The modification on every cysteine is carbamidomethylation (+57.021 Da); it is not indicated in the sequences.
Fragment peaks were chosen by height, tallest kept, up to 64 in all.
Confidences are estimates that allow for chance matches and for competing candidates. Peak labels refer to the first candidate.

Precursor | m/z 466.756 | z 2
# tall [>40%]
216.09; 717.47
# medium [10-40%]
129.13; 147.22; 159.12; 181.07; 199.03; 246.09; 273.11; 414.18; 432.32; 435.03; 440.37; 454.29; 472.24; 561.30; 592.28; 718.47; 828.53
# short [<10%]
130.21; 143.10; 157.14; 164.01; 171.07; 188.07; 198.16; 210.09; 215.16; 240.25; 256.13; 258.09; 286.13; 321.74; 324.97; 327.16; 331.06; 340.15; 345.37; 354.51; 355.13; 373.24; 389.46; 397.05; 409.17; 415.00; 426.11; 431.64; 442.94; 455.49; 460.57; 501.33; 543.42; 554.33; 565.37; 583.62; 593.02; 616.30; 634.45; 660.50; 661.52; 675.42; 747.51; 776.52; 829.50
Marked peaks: y1+ 147.22, y2+ 246.09, y3+ 345.37, y4+ 432.32, y5+ 561.30, y6+ 660.50, y7+ 717.47, b2+ 216.09, b3+ 273.11, b5+ 501.33, y1-H2O+ 129.13, y5-H2O+ 543.42, y8-NH3+ 828.53, b2-H2O+ 198.16, b2-NH3+ 199.03, b3-NH3+ 256.13, b4-NH3+ 355.13, a2+ 188.07, y6+ iso1 661.52, y7+ iso1 718.47, y8-NH3+ iso1 829.50
Rank 1: SQGVESVVK
Est. probability: 99%
Chemical formula: C39H69N11O15
Monoisotopic mass: 931.4975 Da
Bonds covered: 7 of 8
Residues whose order the peaks leave open: S1-Q2

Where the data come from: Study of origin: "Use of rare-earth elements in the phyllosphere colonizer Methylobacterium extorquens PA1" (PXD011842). The origin of the sample is Methylorubrum extorquens PA1. Sample conditions: strain: PA1; material: bacterial cells. Protease used: trypsin. Peptides were fragmented with HCD and the spectra were recorded on Orbitrap Fusion. Fragments were measured at unit resolution, so match them within 0.5 m/z.